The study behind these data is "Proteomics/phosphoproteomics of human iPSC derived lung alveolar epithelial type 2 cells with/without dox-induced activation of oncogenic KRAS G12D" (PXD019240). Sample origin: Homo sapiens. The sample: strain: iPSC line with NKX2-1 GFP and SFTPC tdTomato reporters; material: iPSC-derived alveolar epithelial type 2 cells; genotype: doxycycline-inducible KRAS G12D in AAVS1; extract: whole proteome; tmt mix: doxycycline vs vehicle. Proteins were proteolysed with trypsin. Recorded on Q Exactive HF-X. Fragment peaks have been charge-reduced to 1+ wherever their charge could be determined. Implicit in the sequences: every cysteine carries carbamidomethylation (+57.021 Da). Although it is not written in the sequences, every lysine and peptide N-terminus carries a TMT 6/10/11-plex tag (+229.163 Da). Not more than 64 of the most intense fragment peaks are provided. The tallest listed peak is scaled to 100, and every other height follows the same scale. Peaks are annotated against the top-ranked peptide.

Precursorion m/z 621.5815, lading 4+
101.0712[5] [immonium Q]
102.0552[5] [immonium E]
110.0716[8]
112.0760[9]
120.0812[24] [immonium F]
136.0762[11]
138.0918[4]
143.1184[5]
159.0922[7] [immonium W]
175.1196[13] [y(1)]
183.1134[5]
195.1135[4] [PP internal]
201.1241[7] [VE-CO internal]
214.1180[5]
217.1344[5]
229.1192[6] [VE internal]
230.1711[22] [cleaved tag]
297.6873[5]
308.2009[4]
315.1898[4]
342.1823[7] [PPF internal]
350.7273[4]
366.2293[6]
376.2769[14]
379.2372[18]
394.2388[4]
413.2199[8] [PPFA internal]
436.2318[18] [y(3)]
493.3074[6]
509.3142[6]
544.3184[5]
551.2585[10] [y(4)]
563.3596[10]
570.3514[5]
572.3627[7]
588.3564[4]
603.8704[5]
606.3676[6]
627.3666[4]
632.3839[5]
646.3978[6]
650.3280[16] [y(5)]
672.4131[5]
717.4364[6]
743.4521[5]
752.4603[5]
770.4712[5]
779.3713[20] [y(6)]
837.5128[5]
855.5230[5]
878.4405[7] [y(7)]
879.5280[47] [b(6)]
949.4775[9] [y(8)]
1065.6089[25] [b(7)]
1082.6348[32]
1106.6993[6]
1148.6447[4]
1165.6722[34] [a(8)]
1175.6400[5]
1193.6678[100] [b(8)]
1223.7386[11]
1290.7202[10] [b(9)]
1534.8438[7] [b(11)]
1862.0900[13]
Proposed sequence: IRPPADWQPPFAVEVDNFR
Estimated confidence: high
Theoretical neutral mass: 2482.2960 Da
Explained intensity: 59%
Measured neutral mass: 2482.297 Da
Stretches of unproven order: I1-D6, P10-F11, N17-F18